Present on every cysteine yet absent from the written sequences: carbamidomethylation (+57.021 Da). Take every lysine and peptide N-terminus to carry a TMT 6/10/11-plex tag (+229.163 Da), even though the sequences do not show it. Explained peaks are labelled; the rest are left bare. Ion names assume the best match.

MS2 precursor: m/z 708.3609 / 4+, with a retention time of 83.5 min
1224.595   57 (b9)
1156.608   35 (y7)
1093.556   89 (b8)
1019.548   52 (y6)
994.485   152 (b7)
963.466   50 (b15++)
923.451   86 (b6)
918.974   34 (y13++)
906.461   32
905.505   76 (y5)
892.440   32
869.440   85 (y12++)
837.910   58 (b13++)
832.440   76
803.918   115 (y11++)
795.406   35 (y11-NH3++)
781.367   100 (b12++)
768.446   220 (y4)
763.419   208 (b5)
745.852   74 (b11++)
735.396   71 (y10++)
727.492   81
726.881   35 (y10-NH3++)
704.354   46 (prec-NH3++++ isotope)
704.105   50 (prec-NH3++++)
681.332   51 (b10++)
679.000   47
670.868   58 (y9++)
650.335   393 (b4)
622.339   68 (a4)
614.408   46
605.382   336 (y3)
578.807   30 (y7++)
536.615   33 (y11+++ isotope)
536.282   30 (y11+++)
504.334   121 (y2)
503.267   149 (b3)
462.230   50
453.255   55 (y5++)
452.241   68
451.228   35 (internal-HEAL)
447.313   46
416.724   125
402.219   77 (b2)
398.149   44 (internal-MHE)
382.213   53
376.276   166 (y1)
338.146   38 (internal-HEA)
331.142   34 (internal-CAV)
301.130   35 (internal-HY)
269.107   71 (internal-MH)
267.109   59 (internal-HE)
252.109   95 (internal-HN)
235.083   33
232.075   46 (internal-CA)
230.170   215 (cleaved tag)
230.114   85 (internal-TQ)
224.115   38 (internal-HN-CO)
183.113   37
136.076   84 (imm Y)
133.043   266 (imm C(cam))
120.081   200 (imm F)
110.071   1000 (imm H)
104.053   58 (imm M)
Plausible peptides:
- GDTFICAVMHEALHNHYTQK | very strong
Modified residues: only the fixed ones
Calculated monoisotopic mass: 2829.4096 Da
Mass error: +1.7 ppm
Measured neutral mass: 2829.414 Da

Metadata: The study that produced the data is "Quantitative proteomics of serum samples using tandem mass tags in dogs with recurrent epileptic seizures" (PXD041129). The sample is from Canis lupus. Peptides were produced with trypsin as the protease. The instrument in this experiment was Q Exactive.